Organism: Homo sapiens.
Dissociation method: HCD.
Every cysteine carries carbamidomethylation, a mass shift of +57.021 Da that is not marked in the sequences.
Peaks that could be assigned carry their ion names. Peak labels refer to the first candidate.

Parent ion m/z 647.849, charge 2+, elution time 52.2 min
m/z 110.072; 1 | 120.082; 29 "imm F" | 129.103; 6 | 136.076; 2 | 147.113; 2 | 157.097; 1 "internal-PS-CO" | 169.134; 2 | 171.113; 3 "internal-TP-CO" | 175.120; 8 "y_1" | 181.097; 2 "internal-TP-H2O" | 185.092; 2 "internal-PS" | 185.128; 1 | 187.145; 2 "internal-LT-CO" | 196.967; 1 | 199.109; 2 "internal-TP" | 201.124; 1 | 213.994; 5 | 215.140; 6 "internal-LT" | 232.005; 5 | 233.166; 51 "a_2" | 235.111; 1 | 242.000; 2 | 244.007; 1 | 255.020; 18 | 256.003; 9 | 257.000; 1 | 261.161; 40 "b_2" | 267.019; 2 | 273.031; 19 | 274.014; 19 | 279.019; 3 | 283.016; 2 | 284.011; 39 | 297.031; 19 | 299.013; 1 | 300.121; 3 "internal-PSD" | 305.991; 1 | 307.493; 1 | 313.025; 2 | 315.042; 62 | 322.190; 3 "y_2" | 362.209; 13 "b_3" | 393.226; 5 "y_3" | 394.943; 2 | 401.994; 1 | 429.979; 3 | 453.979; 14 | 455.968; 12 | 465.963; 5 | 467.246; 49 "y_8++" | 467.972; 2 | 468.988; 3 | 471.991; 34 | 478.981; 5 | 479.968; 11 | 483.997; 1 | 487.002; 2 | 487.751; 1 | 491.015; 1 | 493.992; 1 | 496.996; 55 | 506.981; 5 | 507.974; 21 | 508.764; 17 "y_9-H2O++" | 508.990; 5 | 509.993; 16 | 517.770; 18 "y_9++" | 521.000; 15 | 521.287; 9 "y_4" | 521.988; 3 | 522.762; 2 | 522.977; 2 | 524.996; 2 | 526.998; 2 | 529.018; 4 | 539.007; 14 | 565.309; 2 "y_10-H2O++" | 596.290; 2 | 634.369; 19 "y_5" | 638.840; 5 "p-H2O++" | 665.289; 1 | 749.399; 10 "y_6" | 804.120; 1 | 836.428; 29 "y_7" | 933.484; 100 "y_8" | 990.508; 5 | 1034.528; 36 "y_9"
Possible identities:
1) FLTPSDLQAFR [firm]
Modifications: none
Molecular formula: C60H91N15O17
Protein match: TOX high mobility group box family member 2 (TOX2, Q96NM4)
Location: 337-347
Taxon: Homo sapiens
Precursor neutral mass: 1293.683 Da
Residues whose order the peaks leave open: F1-L2